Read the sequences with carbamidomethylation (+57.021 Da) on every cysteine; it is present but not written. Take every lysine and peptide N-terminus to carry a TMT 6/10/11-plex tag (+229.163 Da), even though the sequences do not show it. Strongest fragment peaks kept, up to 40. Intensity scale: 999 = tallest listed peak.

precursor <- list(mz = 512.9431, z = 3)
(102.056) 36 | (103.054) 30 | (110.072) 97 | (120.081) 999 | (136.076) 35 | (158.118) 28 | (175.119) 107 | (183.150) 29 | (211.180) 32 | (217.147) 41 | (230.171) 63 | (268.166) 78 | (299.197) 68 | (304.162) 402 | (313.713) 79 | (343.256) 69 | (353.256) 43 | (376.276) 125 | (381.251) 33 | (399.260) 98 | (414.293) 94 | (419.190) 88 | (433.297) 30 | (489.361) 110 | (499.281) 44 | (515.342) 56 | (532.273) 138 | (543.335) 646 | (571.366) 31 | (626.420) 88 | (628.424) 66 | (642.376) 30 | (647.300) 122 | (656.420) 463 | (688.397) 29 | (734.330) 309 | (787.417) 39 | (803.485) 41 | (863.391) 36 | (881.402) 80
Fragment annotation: 102.056 (E immonium), 120.081 (F immonium), 175.119 (y1), 230.171 (tag ion), 304.162 (y2), 343.256 (b1), 414.293 (b2), 419.190 (y3), 515.342 (a3), 532.273 (y4), 543.335 (b3), 628.424 (a4), 647.300 (y5), 656.420 (b4), 734.330 (y6), 803.485 (b5), 863.391 (y7-H2O), 881.402 (y7)
Top hit: IAELFSDLDER (confidence 99%)
Formula: C65[13C]4H110N15[15N]O23
Matched intensity: 76%
Backbone bonds with an ion: 10 of 10
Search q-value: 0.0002
Protein match: Serine (or cysteine) proteinase inhibitor, clade A, member 3C (Serpina3c, A0A0G2JSK1)
Taxon: Rattus norvegicus
Observed mass: 1535.807 Da
Stretches of unproven order: none

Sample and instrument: Species of origin: Rattus norvegicus. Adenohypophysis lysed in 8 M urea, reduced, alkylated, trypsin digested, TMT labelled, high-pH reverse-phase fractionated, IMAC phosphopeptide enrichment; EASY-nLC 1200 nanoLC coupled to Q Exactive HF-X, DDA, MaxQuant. Conditions of this sample: material: adenohypophysis; multiplexed conditions: negative control and GnRH (gonadorelin) treated. enzyme=trypsin. These are HCD spectra.